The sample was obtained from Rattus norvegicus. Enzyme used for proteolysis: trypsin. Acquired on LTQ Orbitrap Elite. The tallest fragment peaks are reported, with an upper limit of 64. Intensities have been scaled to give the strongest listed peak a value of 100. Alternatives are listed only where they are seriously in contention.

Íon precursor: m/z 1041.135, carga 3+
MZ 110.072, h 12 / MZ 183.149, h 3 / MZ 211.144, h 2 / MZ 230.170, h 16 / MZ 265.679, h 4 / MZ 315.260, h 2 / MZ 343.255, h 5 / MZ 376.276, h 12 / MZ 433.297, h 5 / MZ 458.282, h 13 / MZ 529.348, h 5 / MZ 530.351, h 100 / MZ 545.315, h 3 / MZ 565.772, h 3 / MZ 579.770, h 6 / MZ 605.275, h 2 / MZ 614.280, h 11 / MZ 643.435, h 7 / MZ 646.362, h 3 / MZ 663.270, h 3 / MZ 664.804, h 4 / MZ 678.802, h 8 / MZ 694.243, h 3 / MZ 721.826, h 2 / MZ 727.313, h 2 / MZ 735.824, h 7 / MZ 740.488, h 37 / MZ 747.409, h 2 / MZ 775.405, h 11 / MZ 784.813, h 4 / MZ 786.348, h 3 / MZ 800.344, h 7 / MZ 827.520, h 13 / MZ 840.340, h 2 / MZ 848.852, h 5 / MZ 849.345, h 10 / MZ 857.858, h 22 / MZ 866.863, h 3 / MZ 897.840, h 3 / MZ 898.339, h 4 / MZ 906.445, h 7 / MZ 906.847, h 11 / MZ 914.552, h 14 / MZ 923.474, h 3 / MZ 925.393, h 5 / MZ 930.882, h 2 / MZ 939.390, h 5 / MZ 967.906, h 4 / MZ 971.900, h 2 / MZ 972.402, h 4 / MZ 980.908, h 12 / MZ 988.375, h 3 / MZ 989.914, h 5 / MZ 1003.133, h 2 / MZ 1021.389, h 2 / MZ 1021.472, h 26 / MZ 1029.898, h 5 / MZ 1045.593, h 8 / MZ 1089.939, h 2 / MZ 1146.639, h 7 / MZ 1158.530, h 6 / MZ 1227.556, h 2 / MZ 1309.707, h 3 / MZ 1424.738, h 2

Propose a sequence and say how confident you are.
(+229.16)-LDSTEMDHS(+79.97)ENEDYTMSSPLPGK(+229.16)
P(correct): 99%

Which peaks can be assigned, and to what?
376.276: y1; 433.297: y2; 530.351: y3; 265.679: y3++; 643.435: y4; 740.488: y5; 827.520: y6; 914.552: y7; 1045.593: y8; 1146.639: y9; 1309.707: y10; 1424.738: y11; 343.255: b1; 458.282: b2; 545.315: b3; 646.362: b4; 775.405: b5; 906.445: b6; 1021.472: b7; 1158.530: b8; 579.770: b8++; 663.270: b9++; 784.813: b11++; 906.847: b13++; 988.375: b14++; 1227.556: b9-H3PO4; 614.280: b9-H3PO4++; 678.802: b10-H3PO4++; 735.824: b11-H3PO4++; 800.344: b12-H3PO4++; 857.858: b13-H3PO4++; 897.840: b13-H2O++; 898.339: b13-NH3++; 939.390: b14-H3PO4++; 989.914: b15-H3PO4++; 1029.898: b15-H2O++; 315.260: a1; 747.409: a5; 183.149: internal PL-CO; 211.144: internal PL; 110.072: immonium H; 230.170: intact tag

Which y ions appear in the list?
y1, y2, y3, y4, y5, y6, y7, y8, y9, y10 and y11.

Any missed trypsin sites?
No missed sites.

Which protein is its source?
Sister chromatid cohesion protein PDS5 homolog B (Pds5b, Q6TRW4), residues 1174 to 1196.

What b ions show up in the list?
b1, b2, b3, b4, b5, b6, b7, b8, b9, b11, b13 and b14.